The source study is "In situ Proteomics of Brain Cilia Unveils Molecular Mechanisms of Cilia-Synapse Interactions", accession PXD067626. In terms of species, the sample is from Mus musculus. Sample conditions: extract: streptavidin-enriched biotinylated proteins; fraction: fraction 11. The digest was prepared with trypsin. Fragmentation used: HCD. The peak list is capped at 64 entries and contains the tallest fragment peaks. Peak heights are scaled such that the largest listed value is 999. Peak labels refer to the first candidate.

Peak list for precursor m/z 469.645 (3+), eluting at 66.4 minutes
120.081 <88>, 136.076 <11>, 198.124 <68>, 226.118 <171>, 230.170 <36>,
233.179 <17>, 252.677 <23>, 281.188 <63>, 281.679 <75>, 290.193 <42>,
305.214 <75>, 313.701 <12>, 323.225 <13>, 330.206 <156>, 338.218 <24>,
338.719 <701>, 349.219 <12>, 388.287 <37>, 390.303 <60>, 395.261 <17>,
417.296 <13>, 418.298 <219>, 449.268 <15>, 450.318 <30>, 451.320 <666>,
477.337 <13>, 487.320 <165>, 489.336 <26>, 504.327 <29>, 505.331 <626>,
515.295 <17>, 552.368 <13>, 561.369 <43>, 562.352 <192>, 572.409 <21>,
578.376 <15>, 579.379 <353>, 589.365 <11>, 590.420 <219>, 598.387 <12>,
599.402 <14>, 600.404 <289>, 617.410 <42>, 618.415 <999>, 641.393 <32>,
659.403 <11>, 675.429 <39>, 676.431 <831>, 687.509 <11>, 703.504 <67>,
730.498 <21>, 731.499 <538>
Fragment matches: 198.12 int(PQ-CO); 226.12 int(PQ); 281.68 y2-NH3^2; 290.19 y2^2; 305.21 tag ion; 330.21 y3-NH3^2; 338.72 y3^2; 390.30 a1; 395.26 y4^2; 418.30 b1; 451.32 y1; 477.34 a2; 487.32 b2-H2O; 505.33 b2; 561.37 y2-H2O; 562.35 y2-NH3; 579.38 y2; 590.42 a3; 600.40 b3-H2O; 618.42 b3; 659.40 y3-NH3; 676.43 y3; 703.50 a4; 731.50 b4
Likeliest peptide: [TMTpro]-ISILPQK[TMTpro]
ID confidence: fairly confident
Mods: a TMTpro tag on the N-terminus and a TMTpro tag on K7
Bond coverage: 6 of 6
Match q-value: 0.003
Protein match: Rap guanine nucleotide exchange factor 2 (Rapgef2, Q8CHG7)
Organism: Mus musculus
Measured neutral mass: 1405.913 Da